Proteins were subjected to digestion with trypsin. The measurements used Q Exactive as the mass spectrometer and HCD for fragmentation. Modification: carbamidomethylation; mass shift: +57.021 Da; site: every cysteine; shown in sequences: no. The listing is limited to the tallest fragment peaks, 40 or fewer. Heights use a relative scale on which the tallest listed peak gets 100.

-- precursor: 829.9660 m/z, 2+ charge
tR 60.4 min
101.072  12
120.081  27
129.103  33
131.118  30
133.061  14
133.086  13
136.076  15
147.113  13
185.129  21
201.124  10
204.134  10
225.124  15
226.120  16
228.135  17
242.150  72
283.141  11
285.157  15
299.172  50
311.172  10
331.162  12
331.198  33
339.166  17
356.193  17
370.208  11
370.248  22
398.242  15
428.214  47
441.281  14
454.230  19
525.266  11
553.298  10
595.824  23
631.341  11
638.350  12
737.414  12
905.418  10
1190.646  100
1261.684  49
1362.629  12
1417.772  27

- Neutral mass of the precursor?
  1657.917 Da; that is (m/z − 1.00728) times 2.

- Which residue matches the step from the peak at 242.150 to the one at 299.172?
  The distance between the peaks is 57.022, which fits the residue mass of glycine (G), 57.021.

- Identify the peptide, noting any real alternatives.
  LQGVAPGQLELVSYGK
Chance of being right: 99%

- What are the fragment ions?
  Q immonium = 101.072, y1-H2O = 129.103, Y immonium = 136.076, y1 = 147.113, y2 = 204.134, b2-NH3 = 225.124, internal APG = 226.120, internal GVA = 228.135, b2 = 242.150, internal PGQ = 283.141, internal QGV = 285.157, b3 = 299.172, internal QGVA = 356.193, a4 = 370.248, b4 = 398.242, internal GQLE = 428.214, y4 = 454.230, internal PGQLE = 525.266, y5 = 553.298, y11^2 = 595.824, y12^2 = 631.341, internal PGQLEL = 638.350, y11 = 1190.646, y12 = 1261.684, y14 = 1417.772

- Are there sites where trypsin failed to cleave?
  No missed sites.